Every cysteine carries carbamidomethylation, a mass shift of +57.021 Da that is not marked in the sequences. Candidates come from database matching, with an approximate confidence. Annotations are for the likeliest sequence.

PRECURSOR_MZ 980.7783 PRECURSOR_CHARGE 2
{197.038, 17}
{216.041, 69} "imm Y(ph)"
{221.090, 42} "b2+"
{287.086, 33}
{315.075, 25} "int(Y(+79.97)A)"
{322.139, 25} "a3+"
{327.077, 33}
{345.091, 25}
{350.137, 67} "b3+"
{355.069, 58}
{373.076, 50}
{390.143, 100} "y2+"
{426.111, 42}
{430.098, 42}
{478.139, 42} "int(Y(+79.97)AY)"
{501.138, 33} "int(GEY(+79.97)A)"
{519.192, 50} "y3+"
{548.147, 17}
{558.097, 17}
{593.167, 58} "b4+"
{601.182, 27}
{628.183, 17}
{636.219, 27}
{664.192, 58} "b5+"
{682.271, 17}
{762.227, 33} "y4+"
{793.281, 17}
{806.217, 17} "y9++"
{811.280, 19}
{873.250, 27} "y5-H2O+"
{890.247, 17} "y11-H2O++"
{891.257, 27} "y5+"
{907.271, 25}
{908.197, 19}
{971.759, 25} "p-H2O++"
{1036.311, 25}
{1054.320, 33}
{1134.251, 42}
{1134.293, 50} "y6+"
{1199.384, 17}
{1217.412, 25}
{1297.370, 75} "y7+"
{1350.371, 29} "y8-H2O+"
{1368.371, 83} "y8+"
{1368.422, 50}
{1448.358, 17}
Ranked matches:
- YGEY(+79.97)AYY(+79.97)EY(+79.97)EY(+79.97)K 0.45
- YGEY(+79.97)AY(+79.97)YEY(+79.97)EY(+79.97)K 0.25
- YGEYAY(+79.97)Y(+79.97)EY(+79.97)EY(+79.97)K 0.20
The doubt is over which residue is modified.

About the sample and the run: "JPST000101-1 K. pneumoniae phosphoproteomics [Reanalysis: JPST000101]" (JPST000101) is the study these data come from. Sampled organism(s): Klebsiella pneumoniae. Recorded for this sample: extract: phosphopeptide enrichment. Protease for the digest: trypsin. MS/MS acquired on TripleTOF 5600.